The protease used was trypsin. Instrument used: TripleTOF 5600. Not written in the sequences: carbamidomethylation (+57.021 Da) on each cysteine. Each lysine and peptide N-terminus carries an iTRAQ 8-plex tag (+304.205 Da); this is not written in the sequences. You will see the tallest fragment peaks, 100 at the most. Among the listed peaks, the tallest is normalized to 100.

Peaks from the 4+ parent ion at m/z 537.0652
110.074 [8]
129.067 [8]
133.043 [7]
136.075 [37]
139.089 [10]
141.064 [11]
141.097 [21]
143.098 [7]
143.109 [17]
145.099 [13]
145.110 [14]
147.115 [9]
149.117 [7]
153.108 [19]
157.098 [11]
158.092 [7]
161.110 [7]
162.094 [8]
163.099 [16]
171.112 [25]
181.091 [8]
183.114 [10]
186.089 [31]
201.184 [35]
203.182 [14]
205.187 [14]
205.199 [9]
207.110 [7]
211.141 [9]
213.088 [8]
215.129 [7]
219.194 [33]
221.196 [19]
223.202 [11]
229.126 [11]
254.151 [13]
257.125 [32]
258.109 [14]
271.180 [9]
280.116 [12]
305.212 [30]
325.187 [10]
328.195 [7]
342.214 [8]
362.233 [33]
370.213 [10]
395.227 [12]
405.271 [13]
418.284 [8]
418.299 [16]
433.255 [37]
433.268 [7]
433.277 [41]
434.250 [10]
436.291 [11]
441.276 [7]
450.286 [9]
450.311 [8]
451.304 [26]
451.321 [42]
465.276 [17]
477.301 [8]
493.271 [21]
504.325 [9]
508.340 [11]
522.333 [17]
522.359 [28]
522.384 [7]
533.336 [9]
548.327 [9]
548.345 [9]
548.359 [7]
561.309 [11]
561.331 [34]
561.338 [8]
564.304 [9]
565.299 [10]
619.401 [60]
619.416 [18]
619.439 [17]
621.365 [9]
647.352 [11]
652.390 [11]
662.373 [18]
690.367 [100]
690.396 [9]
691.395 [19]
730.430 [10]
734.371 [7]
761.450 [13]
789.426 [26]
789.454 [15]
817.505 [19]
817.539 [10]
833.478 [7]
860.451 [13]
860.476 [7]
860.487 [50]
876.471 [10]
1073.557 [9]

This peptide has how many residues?
A total of 16 residues.

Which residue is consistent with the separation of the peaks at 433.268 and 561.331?
Spacing 128.063 -> glutamine (Q), residue mass 128.059.

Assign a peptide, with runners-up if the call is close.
{"QQEVAVGGAALPTPAK": "very strong, 99%"}

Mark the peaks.
690.367 b3 | 619.401 y3 | 451.321 y1 | 561.331 b2 | 257.125 internal GGAA | 186.089 internal GGA | 305.212 intact tag | 522.359 y2 | 817.505 y5 | 662.373 a3 | 789.454 b4 | 405.271 a1 | 533.336 a2 | 433.268 b1 | 860.476 b5

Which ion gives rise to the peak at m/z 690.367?
That peak, m/z 690.367, is b3: the first 3 residues (QQE), charge 1+.

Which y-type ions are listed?
y1, y2, y3 and y5.

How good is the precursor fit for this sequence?
The theoretical value, m/z 537.0676, yields a relative error of -4.6 ppm.

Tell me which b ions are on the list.
b1, b2, b3, b4 and b5.